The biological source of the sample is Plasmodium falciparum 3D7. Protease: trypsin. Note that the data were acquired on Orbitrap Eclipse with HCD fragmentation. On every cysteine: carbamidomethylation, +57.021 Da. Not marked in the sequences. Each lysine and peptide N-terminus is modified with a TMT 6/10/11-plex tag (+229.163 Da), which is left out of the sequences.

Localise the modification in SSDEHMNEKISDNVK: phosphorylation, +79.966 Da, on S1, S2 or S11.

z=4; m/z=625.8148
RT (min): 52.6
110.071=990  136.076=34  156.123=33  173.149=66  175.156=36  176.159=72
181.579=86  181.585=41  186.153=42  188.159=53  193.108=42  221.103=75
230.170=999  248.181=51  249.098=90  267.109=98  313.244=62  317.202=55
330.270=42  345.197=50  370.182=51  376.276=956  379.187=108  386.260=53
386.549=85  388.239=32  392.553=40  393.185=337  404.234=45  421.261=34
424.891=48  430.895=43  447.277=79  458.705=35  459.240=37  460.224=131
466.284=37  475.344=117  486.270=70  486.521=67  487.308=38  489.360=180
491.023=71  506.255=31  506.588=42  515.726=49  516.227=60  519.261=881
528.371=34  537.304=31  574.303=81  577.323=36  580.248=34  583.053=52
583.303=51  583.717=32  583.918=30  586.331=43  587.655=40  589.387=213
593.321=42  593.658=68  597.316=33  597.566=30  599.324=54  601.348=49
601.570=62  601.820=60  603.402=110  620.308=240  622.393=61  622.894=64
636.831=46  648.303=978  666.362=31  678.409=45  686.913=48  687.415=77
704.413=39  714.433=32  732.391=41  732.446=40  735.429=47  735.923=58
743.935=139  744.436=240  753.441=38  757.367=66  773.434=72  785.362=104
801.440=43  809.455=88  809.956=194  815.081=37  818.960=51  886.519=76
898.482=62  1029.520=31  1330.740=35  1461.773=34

Answer: S11 (SSDEHMNEKIS(ph)DNVK). A modification at S11 accounts for b5²⁺ at 393.185, b3 at 519.261 and b4 at 648.303, whereas one at S2 does not. Supporting ion data: b5²⁺ at 393.185, b3 at 519.261 and b4 at 648.303. Fit: S11, not S1.

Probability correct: 0.99
Peak identities:
376.276  y1
475.344  y2
589.387  y3
704.413  y4
317.202  b1
404.234  b2
519.261  b3
648.303  b4
785.362  b5
393.185  b5²⁺
458.705  b6²⁺
515.726  b7²⁺
580.248  b8²⁺
506.255  b9³⁺
773.434  y5-H3PO4
886.519  y6-H3PO4
622.393  y7-H3PO4²⁺
686.913  y8-H3PO4²⁺
743.935  y9-H3PO4²⁺
809.455  y10-H3PO4²⁺
620.308  a4
757.367  a5
249.098  EH-H2O internal
267.109  EH internal
487.308  EK internal
601.348  NEK internal
714.433  NEKI internal
732.391  MNEK internal
110.071  immonium H
230.170  cleaved tag
506.588  b9³⁺ iso1
516.227  b7²⁺ iso1
622.894  y7-H3PO4²⁺ iso1
687.415  y8-H3PO4²⁺ iso1
744.436  y9-H3PO4²⁺ iso1